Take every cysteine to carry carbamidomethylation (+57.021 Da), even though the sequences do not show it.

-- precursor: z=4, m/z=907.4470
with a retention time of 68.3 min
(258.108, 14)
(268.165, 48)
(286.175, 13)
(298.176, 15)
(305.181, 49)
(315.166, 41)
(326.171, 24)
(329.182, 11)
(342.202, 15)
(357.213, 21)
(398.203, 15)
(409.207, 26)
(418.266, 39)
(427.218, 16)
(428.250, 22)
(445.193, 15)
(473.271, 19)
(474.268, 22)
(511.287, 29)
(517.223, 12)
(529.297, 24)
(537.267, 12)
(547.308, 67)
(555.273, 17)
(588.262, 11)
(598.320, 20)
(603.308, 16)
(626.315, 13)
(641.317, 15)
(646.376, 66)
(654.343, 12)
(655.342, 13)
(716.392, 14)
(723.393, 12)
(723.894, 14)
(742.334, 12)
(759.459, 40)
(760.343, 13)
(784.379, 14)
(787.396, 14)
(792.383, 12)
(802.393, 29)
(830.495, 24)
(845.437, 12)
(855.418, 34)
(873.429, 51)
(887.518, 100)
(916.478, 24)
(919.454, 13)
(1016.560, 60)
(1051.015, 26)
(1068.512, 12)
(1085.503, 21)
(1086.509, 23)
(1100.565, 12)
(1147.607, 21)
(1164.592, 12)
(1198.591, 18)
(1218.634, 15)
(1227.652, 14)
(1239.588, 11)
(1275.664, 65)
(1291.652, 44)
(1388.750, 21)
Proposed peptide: no peptide assigned
Neutral mass: 3625.759 Da

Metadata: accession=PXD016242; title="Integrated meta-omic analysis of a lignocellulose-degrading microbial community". Experimental condition: organism: SEM1b microbial consortium (Ruminiclostridium thermocellum, Coprothermobacter proteolyticus, Methanothermobacter thermautotrophicus and others); material: cells from culture; medium: spruce cellulose medium; time: 18 h. Protease: trypsin. Instrument used: Q Exactive. Fragmentation used: HCD.